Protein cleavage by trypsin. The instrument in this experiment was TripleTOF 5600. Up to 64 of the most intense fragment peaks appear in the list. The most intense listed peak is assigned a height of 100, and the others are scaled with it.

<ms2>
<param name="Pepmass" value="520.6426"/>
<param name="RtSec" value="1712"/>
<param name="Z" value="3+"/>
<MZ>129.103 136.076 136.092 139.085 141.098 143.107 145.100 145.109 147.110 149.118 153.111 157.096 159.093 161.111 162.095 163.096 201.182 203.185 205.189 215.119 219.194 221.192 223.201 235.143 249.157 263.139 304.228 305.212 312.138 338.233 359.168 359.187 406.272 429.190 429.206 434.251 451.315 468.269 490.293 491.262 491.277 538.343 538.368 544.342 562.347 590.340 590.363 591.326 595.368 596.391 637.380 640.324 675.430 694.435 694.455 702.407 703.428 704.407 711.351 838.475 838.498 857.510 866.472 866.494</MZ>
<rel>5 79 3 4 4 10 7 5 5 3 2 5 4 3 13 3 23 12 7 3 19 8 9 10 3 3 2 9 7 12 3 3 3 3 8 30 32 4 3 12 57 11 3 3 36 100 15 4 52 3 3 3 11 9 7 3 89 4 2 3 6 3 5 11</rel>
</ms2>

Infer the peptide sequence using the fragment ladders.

For precursor m/z 520.6426 and charge 3+: neutral mass 1558.906 Da.

Start at 19.018 (water plus a proton) and follow the y series from the C-terminus:
y1 451.315: +432.297 = K(+304.21)
y2 538.343: +87.028 = S
y3 595.368: +57.025 = G
y4 694.435: +99.067 = V
y5 857.510: +163.075 = Y
From: last y ion; to: whole peptide (MH+); difference: 702.40 = a gap (residues unknown)

For the b series, read from the N-terminus and start from a proton (1.007):
b1 434.251: +433.244 = E with the terminal +304.21
b2 491.277: +57.026 = G
b3 590.340: +99.063 = V
b4 703.428: +113.088 = L/I
b5 866.494: +163.066 = Y

This spectrum was matched to (itraq8)-EGVLYVGSK(itraq8), which has a computed mass of 1558.918 Da. These steps cannot tell L from I.

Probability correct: 99%
Labelled peaks: int(GV-CO) = 129.103, Y immonium = 136.076, int(GV) = 157.096, int(YV-CO) = 235.143, int(YV) = 263.139, cleaved tag = 305.212, b1 = 434.251, y1 = 451.315, b2 = 491.277, y2 = 538.343, a3 = 562.347, b3 = 590.340, y3 = 595.368, a4 = 675.430, y4 = 694.435, b4 = 703.428, a5 = 838.498, y5 = 857.510, b5 = 866.494